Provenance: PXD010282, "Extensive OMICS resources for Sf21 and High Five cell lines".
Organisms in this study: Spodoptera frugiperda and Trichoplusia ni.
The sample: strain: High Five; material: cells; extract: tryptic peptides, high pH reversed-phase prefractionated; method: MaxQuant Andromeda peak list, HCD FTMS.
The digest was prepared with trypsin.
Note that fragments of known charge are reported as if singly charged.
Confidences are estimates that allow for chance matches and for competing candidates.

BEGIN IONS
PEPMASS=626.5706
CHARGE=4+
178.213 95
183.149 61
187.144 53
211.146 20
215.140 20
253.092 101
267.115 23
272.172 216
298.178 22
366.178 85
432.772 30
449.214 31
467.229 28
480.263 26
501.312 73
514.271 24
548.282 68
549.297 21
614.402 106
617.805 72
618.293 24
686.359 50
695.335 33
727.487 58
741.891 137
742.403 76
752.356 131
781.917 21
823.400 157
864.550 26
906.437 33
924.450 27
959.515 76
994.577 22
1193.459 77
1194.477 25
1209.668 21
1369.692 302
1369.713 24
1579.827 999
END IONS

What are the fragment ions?
| m/z | ion |
|---|---|
| 272.172 | y2 +PR |
| 501.312 | y4 +TK |
| 614.402 | y5 +I |
| 727.487 | y6 +L |
| 864.550 | y7 +H |
| 432.772 | y7++ |
| 1209.668 | y10 +SEE |
| 1369.692 | y11 +C[Carbamidomethyl] |
| 741.891 | y12++ +L |
| 1579.827 | y13 +P |
| 253.092 | b2 +DH |
| 366.178 | b3 +I |
| 467.229 | b4 +T |
| 695.335 | b6 +VE |
| 752.356 | b7 +G |
| 823.400 | b8 +A |
| 924.450 | b9 +T |
| 781.917 | y13-NH3++ |
| 449.214 | b4-H2O |
| 548.282 | b5-H2O |
| 906.437 | b9-H2O |
| 183.149 | PL-CO internal |
| 187.144 | IT-CO internal |
| 211.146 | PL internal |
| 215.140 | IT internal |

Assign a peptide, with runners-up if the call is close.
DHITVEGATPLC[Carbamidomethyl]SEEHLITKPR
Confidence: secure

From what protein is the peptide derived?
Uncharacterized protein LOC118273163 isoform X1 (LOC118273163, A0A9R0EMX9, Spodoptera frugiperda), residues 975 to 996 (not unique: other genes encoding it, 2).

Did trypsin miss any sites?
Missed sites: 0.